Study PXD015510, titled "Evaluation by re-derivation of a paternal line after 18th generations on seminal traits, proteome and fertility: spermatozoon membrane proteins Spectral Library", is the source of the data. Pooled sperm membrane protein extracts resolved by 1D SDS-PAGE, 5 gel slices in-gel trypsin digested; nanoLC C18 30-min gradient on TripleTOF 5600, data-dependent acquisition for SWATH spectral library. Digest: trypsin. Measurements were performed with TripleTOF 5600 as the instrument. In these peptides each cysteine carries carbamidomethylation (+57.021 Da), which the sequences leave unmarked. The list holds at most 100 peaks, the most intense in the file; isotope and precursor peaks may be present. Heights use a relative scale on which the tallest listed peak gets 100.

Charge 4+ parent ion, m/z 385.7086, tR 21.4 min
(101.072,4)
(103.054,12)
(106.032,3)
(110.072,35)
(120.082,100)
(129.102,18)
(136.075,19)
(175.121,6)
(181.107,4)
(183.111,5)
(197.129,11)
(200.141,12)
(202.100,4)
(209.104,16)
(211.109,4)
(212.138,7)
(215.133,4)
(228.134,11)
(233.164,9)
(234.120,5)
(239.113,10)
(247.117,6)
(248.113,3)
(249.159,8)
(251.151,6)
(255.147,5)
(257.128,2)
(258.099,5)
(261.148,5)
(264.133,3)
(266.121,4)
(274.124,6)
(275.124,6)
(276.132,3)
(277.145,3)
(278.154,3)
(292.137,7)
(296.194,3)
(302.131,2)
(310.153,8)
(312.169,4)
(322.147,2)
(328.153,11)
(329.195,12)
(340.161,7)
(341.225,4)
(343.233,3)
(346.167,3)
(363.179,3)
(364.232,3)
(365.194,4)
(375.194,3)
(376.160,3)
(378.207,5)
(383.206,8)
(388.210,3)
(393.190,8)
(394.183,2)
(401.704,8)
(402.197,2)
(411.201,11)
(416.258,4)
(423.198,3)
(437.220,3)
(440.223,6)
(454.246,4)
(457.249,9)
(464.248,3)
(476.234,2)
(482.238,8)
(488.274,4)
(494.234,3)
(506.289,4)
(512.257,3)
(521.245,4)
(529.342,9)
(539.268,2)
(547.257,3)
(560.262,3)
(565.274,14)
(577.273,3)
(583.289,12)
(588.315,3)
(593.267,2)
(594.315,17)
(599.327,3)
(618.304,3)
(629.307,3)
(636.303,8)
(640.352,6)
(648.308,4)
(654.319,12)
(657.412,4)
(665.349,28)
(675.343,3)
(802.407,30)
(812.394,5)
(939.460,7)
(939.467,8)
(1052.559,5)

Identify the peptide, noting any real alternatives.
FLNLIHHAHQGPR (strong, 90%)

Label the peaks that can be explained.
101.072 (imm. Q), 110.072 (imm. H), 120.082 (imm. F), 175.121 (y1), 233.164 (a2), 255.147 (y2-NH3), 312.169 (y3-NH3), 329.195 (y3), 388.210 (internal IHH), 393.190 (y7-NH3++), 394.183 (internal AHQG), 401.704 (y7++), 440.223 (y4-NH3), 457.249 (y4), 577.273 (y5-NH3), 594.315 (y5), 640.352 (y11++), 648.308 (y6-NH3), 665.349 (y6), 802.407 (y7), 939.467 (y8), 1052.559 (y9)

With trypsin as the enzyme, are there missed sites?
It has none.

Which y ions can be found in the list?
y1, y3, y4, y5, y6, y7, y8, y9 and y11.

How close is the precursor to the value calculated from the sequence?
The mass error is -10.7 ppm, as the calculated m/z is 385.7127.